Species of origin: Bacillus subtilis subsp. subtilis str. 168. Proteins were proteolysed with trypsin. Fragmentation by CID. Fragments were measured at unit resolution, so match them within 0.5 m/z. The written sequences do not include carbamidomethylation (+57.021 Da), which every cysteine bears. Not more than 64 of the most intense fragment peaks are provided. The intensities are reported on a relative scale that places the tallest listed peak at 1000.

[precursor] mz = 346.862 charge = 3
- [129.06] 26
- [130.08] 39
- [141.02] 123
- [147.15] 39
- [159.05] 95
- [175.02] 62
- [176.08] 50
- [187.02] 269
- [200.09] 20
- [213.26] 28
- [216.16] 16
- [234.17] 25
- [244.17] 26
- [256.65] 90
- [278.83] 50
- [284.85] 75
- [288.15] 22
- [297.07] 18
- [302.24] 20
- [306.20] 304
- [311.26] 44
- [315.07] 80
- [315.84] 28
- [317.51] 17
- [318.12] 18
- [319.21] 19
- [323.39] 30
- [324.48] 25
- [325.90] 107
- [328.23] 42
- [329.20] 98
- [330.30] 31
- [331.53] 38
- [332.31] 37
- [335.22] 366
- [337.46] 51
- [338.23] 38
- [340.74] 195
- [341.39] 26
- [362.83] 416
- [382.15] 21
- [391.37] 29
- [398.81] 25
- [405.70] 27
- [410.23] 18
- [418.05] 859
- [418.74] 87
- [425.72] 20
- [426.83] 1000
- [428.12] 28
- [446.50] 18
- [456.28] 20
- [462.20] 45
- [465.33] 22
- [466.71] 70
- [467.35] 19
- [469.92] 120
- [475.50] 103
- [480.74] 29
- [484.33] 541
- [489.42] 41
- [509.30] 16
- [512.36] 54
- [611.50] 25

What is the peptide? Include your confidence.
  ADQLVSHLR	0.99

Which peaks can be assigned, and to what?
159.05 a2; 175.02 y1; 187.02 b2; 256.65 y4^2+; 288.15 y2; 306.20 y5^2+; 315.07 b3; 362.83 y6^2+; 426.83 y7^2+; 428.12 b4; 475.50 y8-H2O^2+; 484.33 y8^2+; 512.36 y4